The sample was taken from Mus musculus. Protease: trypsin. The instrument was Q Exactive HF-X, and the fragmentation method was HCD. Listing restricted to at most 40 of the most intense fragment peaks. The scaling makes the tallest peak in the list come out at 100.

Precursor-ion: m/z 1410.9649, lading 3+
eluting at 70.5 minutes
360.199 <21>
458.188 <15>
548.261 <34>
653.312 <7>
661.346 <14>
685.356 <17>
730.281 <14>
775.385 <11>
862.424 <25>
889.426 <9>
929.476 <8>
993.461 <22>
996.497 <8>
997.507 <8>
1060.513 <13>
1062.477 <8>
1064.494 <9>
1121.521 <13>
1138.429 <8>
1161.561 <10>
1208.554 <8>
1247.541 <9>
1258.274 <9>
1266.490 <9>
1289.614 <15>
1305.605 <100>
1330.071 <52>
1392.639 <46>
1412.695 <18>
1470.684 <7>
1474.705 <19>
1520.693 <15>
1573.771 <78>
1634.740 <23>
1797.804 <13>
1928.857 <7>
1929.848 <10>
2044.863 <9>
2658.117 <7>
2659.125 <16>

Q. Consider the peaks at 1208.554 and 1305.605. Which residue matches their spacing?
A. The difference is 97.051, which corresponds to proline (P), residue mass 97.053.

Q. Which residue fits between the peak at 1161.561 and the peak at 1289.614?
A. The residue mass of glutamine (Q) is 128.059, which matches the gap of 128.053.

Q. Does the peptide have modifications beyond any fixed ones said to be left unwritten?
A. Negative.

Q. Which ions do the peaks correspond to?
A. y13 = 1305.61; b15 = 1573.77; y14 = 1392.64; y5 = 548.26; y8 = 862.42; y16 = 1634.74; y9 = 993.46; y3 = 360.20; b14 = 1474.71; b7 = 685.36; y25 13C = 2659.13; b12 = 1289.61; PGSSE internal = 458.19; y15 = 1520.69; y6 = 661.35; y17 = 1797.80; b10 = 1060.51; y11 = 1121.52; y7 = 775.39; b11 = 1161.56; y18 13C = 1929.85; y10 = 1064.49; y12 = 1208.55; b9 = 929.48; y18 = 1928.86; y13++ = 653.31; y25 = 2658.12

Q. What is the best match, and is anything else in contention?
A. KVPGSSEPFMTQGQVPNSGMQDMYNQSPSGAMSNLGMGQR
Assignment confidence: 0.99

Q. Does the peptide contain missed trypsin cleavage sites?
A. 1, located after K1.

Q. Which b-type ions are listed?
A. b7, b9, b10, b11, b12, b14 and b15.

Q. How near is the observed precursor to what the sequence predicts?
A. The computed m/z is 1410.9638; the error is therefore +0.7 ppm.

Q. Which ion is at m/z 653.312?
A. m/z 653.312 represents y13++, namely the last 13 residues (PSGAMSNLGMGQR), charge 2+.